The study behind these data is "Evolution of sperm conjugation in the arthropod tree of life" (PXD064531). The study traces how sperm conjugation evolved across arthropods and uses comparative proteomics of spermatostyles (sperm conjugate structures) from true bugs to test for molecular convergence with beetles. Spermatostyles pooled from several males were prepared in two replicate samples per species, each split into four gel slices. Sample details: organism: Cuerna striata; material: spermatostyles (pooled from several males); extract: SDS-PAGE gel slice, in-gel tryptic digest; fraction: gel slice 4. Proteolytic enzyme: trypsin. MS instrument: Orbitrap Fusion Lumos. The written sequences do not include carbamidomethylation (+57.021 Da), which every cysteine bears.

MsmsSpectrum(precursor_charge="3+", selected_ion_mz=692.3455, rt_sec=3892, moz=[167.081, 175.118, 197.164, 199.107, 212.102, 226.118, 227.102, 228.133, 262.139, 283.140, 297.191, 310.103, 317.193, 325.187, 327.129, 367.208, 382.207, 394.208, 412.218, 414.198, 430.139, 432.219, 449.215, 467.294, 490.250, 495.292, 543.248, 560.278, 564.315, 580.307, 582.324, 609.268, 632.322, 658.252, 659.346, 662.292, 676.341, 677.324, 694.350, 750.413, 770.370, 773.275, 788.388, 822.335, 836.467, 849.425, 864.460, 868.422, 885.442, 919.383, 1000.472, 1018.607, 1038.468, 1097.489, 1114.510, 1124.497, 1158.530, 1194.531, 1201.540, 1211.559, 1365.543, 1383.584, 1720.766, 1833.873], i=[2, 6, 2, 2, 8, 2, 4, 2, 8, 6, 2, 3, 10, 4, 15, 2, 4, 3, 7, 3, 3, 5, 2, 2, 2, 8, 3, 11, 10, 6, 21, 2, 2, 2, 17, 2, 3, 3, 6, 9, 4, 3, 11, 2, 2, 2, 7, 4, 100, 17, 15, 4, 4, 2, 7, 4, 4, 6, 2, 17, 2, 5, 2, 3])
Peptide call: KLLDN[Deamidated]AILHHPCGDIDDK - low, 55%
Neutral mass: 2074.015 Da
Identified fragments: y2 262.139; y4 490.250; y6 662.292; y7 822.335; y8 919.383; y15 1720.766; y16 1833.873